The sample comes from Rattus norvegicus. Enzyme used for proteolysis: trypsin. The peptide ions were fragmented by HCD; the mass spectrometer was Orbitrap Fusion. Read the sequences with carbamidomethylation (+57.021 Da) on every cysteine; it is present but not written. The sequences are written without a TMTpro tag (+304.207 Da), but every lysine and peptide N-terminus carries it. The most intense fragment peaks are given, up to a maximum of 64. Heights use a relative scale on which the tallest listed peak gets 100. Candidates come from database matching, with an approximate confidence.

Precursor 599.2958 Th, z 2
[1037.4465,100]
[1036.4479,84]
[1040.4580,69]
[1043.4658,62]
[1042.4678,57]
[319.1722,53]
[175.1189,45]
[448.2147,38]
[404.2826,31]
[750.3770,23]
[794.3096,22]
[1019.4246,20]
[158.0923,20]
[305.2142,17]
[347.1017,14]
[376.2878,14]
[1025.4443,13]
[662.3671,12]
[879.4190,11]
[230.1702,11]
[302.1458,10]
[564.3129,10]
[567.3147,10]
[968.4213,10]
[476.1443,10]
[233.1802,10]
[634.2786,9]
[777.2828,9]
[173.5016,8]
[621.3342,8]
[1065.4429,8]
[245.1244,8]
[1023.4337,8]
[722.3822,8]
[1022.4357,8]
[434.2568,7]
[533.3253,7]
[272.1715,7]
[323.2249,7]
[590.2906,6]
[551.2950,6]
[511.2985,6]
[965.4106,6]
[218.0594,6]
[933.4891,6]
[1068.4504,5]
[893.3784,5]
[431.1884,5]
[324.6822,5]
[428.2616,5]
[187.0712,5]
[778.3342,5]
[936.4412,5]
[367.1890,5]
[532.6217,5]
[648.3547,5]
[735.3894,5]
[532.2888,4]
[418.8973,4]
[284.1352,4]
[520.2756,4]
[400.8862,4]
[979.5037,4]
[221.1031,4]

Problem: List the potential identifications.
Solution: VCGEEGSR (prob. 0.99)

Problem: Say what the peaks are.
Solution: 319.17 [y3]; 175.12 [y1]; 448.21 [y4]; 404.28 [b1]; 750.38 [b4]; 794.31 [y7]; 158.09 [y1-NH3]; 305.21 [tag ion]; 347.10 [internal-CGE]; 376.29 [a1]; 879.42 [b5]; 302.15 [y3-NH3]; 564.31 [b2]; 476.14 [internal-CGEE]; 634.28 [y6]; 777.28 [y7-NH3]; 621.33 [b3]; 245.12 [y2-NH3]; 722.38 [a4]; 590.29 [parent-H2O(2+)]; 431.19 [y4-NH3]; 936.44 [b6]

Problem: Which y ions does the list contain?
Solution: y1, y3, y4, y6 and y7.

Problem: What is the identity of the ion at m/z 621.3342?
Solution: The identity of the m/z 621.3342 peak is b3: the first 3 residues (VCG), charge 1+.

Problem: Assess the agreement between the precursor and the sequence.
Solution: Calc. m/z 599.2963, error -0.8 ppm.

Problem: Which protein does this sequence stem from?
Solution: Epidermal growth factor receptor kinase substrate 8-like protein 2 (Eps8l2_predicted, A6HXU8), residues 686 to 693; number of other genes with the same peptide: 1.